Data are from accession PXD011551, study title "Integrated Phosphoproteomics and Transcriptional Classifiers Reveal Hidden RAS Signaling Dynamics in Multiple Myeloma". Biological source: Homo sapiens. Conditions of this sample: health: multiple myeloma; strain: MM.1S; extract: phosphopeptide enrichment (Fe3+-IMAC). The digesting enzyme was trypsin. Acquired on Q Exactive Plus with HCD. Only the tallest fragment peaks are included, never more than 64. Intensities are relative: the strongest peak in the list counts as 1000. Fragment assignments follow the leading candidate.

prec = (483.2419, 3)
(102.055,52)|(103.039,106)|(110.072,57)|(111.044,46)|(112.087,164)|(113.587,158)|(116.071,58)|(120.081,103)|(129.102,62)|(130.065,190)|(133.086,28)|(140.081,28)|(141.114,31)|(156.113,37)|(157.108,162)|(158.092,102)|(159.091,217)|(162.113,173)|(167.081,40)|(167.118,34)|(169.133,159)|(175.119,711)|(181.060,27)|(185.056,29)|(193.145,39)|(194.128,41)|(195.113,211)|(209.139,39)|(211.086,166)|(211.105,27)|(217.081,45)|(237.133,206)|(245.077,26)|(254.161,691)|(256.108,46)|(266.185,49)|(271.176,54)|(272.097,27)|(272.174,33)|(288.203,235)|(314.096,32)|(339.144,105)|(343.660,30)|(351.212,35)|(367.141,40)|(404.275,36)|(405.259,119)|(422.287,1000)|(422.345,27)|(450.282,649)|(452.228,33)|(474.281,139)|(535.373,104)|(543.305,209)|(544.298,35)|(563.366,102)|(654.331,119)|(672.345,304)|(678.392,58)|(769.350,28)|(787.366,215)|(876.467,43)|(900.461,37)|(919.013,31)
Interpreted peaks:
  102.055 Imm-E
  112.087 Imm-R-NH3
  157.108 y1-H2O
  158.092 y1-NH3
  159.091 Imm-W
  167.118 PP-CO internal
  175.119 y1
  195.113 PP internal
  217.081 DE-CO internal
  237.133 b2-NH3
  245.077 DE internal
  254.161 b2
  271.176 y2-NH3
  288.203 y2
  351.212 b3
  422.287 a4
  450.282 b4
  474.281 y3
  535.373 a5
  543.305 y4-H3PO4
  563.366 b5
  672.345 y5-H3PO4
  678.392 b6
  787.366 y6-H3PO4
  900.461 y7-H3PO4
Best hit: RPPVLDES(ph)WIR - confident
Elemental formula: C62H99N18O20P; Measured neutral mass: 1446.704 Da; Residues whose order the peaks leave open: R1-P2, E7-S8